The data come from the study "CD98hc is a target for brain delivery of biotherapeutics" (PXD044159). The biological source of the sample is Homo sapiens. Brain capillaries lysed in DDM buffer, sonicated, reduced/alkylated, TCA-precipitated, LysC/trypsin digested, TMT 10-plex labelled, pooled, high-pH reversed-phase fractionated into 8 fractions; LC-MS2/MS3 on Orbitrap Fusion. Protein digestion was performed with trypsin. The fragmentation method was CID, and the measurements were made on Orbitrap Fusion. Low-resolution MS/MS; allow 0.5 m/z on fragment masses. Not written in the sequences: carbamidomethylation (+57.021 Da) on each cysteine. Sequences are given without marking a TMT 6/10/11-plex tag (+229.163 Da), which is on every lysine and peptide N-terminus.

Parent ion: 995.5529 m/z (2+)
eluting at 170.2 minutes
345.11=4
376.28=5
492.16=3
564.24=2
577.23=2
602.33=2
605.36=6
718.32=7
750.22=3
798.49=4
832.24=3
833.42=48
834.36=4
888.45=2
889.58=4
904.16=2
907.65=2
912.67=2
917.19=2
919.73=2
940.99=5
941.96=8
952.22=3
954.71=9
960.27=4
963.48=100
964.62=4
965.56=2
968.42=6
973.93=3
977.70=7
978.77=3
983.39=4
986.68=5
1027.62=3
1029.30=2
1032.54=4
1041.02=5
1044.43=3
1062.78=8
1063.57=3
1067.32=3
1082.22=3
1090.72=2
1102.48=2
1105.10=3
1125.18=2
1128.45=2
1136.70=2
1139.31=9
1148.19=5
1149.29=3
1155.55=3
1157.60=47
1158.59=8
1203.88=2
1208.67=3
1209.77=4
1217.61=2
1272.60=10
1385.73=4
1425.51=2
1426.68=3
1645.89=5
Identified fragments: 376.28 (y1) | 1157.60 (y8) | 1272.60 (y9) | 1385.73 (y10) | 1645.89 (y12) | 345.11 (b1) | 492.16 (b2) | 605.36 (b3) | 718.32 (b4) | 833.42 (b5) | 577.23 (a3) | 986.68 (prec-H2O++) | 834.36 (b5 isotope) | 1158.59 (y8 isotope)
Call: DFLLN[Deamidated]YPFSTSVK
Conf.: very high, 98%
Other candidates: n/a
PTMs: deamidation on N5 | Precursor error: +2.4 ppm | Source protein: Serine protease 23 (PRSS23, O95084) | Protein positions: 143-155 | Neutral mass: 1989.091 Da | Order not shown by the fragments: Y6-V12